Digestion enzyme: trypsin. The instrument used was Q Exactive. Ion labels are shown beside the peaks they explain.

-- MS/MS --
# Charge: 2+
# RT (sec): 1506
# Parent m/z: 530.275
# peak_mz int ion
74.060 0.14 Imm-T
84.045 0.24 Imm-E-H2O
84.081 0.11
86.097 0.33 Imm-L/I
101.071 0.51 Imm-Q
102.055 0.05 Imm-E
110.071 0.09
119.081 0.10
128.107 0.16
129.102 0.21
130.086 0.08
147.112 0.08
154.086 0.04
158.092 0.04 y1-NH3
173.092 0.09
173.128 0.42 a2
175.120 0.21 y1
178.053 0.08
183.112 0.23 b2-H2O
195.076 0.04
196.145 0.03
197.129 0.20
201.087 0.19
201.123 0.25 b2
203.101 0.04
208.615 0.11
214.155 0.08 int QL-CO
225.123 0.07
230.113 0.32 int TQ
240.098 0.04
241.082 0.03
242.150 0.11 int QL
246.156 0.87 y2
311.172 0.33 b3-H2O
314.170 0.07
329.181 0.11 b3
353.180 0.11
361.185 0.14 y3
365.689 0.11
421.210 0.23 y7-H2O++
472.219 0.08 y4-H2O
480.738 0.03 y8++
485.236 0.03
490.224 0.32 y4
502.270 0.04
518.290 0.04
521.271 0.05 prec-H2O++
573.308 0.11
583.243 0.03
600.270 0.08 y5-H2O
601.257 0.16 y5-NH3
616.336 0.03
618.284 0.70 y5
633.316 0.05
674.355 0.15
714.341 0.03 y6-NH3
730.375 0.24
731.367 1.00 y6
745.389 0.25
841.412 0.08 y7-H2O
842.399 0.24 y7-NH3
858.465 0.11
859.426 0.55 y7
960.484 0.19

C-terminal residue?
R, arginine.

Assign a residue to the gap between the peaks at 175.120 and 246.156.
A residue mass of 71.037, that of alanine (A), matches the observed gap of 71.036.

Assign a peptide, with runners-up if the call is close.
{"VTQLQEDAR": "99%"}

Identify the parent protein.
Serine/threonine protein phosphatase PstP (RAM_00275, A0A9R0U4L3), residues 370 to 378.

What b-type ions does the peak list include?
b2 and b3.

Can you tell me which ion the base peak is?
The ion observed at m/z 731.367 is y6. It represents the last 6 residues (LQEDAR), charge 1+.

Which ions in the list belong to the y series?
y1, y2, y3, y4, y5, y6, y7 and y8.